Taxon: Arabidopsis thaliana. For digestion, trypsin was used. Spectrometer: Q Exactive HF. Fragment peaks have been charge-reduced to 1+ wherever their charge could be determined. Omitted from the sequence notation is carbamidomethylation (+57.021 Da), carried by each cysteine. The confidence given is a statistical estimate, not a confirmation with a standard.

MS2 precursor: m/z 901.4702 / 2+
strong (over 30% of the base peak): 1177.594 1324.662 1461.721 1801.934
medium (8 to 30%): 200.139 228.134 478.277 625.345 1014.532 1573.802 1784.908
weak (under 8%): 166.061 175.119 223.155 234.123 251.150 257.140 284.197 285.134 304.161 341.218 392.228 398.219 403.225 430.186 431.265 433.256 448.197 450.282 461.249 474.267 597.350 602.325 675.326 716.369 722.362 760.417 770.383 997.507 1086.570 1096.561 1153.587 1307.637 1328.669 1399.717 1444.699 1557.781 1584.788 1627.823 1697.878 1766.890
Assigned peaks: y1 175.119, a2 200.139, int. IH-CO 223.155, b2 228.134, int. IH 251.150, int. HF-CO 257.140, int. HF 285.134, y2 304.161, b3 341.218, int. IHF 398.219, y3 403.225, int. HFY 448.197, a4 450.282, b4-NH3 461.249, y4 474.267, b4 478.277, a5 597.350, y5 602.325, b5 625.345, y6 716.369, y12-H2O²⁺ 722.362, y7-NH3 770.383, y9 1014.532, b9 1086.570, y10 1177.594, y11-NH3 1307.637, y11 1324.662, b11 1328.669, b12 1399.717, y12-NH3 1444.699, y12 1461.721, y13-NH3 1557.781, b14 1627.823, precursor 1801.934
Ranking: {"NIIHFYNLANQAVER": "firm"}
PTMs: none; Molecular formula: C81H124N24O23; Monoisotopic mass: 1800.9271 Da; Precursor mass error: -0.7 ppm; Share of listed intensity explained: 84%; Neutral mass: 1800.926 Da; Order not shown by the fragments: N1-I2, N7-A9